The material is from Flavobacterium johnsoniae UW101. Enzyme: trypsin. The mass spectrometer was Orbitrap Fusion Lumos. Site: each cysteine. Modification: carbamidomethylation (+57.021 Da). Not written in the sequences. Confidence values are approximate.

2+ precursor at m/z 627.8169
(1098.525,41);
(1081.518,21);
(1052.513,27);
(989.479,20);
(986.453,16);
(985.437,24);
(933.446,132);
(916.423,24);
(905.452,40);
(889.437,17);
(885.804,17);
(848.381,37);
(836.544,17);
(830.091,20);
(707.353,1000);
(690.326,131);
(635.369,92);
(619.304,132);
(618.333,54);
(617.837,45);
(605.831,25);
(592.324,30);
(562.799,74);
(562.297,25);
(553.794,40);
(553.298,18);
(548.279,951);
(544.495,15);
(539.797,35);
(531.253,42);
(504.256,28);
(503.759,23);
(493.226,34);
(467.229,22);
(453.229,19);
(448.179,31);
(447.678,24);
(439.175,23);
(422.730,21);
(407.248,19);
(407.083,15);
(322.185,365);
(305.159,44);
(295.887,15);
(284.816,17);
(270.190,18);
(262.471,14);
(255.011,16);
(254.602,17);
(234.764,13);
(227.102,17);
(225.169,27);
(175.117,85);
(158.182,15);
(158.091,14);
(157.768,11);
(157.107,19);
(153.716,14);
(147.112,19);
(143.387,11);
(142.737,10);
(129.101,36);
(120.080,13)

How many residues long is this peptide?
It has 10 residues.

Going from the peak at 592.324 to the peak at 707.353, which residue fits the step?
The interval measures 115.029 and matches aspartate (D), residue mass 115.027.

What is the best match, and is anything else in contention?
RLHGQDPEFR
Reliability: 99%

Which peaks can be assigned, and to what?
707.353: b(6)
548.279: y(4)
322.185: y(2)
619.304: precursor-NH3^2
933.446: b(8)
690.326: b(6)-NH3
175.117: y(1)
305.159: y(2)-NH3
531.253: y(4)-NH3
1098.525: y(9)
905.452: a(8)
848.381: y(7)
493.226: y(8)^2
592.324: b(5)
916.423: b(8)-NH3
985.437: y(8)
467.229: b(8)^2
157.107: y(1)-H2O
407.248: b(3)
270.190: b(2)
227.102: int PE
158.091: y(1)-NH3
120.080: imm(F)

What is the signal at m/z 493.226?
At m/z 493.226: y(8)^2, corresponding to the last 8 residues (HGQDPEFR), charge 2+.

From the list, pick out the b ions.
b2, b3, b5, b6 and b8.

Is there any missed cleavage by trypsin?
The sequence shows 1: after R1.

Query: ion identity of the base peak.
Ion: b(6). m/z: 707.353. Corresponds to the first 6 residues (RLHGQD), charge 1+.